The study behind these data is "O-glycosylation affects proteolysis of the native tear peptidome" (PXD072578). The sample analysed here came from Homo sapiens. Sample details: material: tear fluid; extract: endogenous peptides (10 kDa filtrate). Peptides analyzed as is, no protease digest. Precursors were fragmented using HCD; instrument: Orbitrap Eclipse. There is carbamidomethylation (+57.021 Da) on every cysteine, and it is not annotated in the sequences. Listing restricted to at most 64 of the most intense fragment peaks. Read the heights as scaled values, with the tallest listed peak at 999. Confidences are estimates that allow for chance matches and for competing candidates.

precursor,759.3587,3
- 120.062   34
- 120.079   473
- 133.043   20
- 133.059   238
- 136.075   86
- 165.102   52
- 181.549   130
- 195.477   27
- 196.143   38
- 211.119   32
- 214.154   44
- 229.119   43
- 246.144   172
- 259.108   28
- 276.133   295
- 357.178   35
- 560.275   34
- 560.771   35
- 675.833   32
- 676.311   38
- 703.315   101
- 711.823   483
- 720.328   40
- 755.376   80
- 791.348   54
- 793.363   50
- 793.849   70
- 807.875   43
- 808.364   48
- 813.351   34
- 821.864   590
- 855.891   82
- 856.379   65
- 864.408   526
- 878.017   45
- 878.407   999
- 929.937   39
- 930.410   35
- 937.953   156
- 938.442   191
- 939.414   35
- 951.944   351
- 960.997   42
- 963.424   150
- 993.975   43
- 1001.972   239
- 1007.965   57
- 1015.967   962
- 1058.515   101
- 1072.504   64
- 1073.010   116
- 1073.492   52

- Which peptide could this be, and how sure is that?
    RATNYNAGDRSTDYGIFQIN 99%

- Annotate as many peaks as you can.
  imm(F) at 120.079; y1 at 133.059; imm(Y) at 136.075; b3^2+ at 165.102; b2-17 at 211.119; y2-17 at 229.119; y2 at 246.144; internal FQ at 276.133; y3-17 at 357.178; b10^2+ at 560.275; b6-17 at 703.315; b13^2+ at 711.823; b14^2+ at 793.363; b15-17^2+ at 813.351; b15^2+ at 821.864; b16^2+ at 878.407; b17^2+ at 951.944; b9 at 963.424; b18^2+ at 1015.967; b19^2+ at 1072.504; b19^2+ 13C at 1073.010

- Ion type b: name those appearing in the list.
  b3, b9, b10, b13, b14, b15, b16, b17, b18 and b19.

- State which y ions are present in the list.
  y1 and y2.

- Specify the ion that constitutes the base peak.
  The ion observed at m/z 878.407 is b16^2+. It represents the first 16 residues (RATNYNAGDRSTDYGI), charge 2+.